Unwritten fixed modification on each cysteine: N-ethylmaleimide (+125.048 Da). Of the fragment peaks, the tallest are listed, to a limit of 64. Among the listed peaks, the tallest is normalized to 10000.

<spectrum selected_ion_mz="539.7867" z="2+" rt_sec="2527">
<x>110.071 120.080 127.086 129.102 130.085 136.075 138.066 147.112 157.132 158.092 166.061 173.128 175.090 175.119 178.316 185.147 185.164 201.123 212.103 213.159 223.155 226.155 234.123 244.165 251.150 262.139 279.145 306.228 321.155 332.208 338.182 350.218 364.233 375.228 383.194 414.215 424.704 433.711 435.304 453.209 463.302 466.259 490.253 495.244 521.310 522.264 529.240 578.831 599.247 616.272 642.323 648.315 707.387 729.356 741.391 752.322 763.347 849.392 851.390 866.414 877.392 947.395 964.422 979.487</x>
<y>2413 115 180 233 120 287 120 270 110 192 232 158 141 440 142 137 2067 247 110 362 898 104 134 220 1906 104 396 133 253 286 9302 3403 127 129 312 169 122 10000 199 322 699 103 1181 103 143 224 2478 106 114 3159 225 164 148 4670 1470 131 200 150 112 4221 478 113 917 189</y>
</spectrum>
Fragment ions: {"110.071": "immonium H", "136.075": "immonium Y", "158.092": "y1-NH3", "175.119": "y1", "185.164": "a2", "213.159": "b2", "223.155": "internal-IH-CO", "251.150": "internal-IH", "321.155": "y2-NH3", "332.208": "b3-H2O", "338.182": "y2", "350.218": "b3", "364.233": "internal-IHL", "414.215": "internal-HLY", "424.704": "y6-H2O++", "433.711": "y6++", "435.304": "a4", "453.209": "y3", "463.302": "b4", "490.253": "y7++", "529.240": "internal-HLYD", "599.247": "y4-NH3", "616.272": "y4", "729.356": "y5", "741.391": "b6", "849.392": "y6-NH3", "866.414": "y6"}
Putative IDs: {"VIHLYDYR": 0.99}
Chemical formula: C51H75N13O13; Precursor error: -1.7 ppm; Share of listed intensity explained: 88%; Bonds covered: 7 of 7; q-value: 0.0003

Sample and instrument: The study covers Yarrowia lipolytica and Rhodotorula toruloides. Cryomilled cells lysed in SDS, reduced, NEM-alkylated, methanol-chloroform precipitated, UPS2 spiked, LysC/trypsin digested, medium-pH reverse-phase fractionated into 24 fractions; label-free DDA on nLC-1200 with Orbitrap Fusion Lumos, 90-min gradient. Sample conditions: strain: IFO0880; material: cells; method: label-free data-dependent acquisition, Orbitrap Fusion Lumos. Cleavage enzyme: trypsin. The technique used to fragment the peptides was HCD.